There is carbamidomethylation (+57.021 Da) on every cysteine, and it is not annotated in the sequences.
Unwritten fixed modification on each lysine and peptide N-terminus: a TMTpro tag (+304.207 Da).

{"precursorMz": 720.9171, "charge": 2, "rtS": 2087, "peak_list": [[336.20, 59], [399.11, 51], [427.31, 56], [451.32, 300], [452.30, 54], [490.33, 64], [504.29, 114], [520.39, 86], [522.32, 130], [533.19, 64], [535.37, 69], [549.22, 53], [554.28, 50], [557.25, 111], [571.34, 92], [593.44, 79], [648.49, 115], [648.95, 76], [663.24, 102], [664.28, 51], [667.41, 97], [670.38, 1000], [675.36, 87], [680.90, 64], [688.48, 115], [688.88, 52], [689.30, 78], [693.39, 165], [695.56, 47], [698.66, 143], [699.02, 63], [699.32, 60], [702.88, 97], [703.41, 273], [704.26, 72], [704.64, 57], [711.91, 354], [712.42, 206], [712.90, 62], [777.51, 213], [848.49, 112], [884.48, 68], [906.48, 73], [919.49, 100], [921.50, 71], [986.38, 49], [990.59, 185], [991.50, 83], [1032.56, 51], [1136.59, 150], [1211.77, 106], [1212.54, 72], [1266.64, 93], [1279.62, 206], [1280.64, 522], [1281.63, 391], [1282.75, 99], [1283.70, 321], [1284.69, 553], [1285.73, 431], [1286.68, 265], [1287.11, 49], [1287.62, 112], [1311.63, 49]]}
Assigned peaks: 451.32 -> y1 +K; 522.32 -> y2 +A; 593.44 -> y3 +A; 921.50 -> y6 +QEA; 520.39 -> b2 +SQ; 648.49 -> b3 +Q; 777.51 -> b4 +E; 848.49 -> b5 +A; 919.49 -> b6 +A; 990.59 -> b7 +A; 1032.56 -> y7-NH3; 711.91 -> precursor-H2O++; 452.30 -> y1 isotope; 991.50 -> b7 isotope
Possible sequences:
1) SQQEAAAK | 99%
Mods: only the fixed ones
Chemical formula: C49[13C]14H107N13[15N]4O20
Theoretical neutral mass: 1439.8229 Da
Cleavages seen: 6 of 7
Source protein: Protein ERGIC-53 (LMAN1, P49257)
Species: Homo sapiens

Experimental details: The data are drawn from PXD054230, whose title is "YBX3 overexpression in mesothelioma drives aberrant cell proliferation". The sample was sourced from Homo sapiens. Sample conditions: material: cultured cells; mixed conditions: mesothelioma patient-derived cell lines 7T, 8T, 13T and healthy primary control cells. The peptides come from proteins digested with trypsin. The measurements used Orbitrap Fusion Lumos as the mass spectrometer and CID for fragmentation. Fragment tolerance: 0.5 m/z.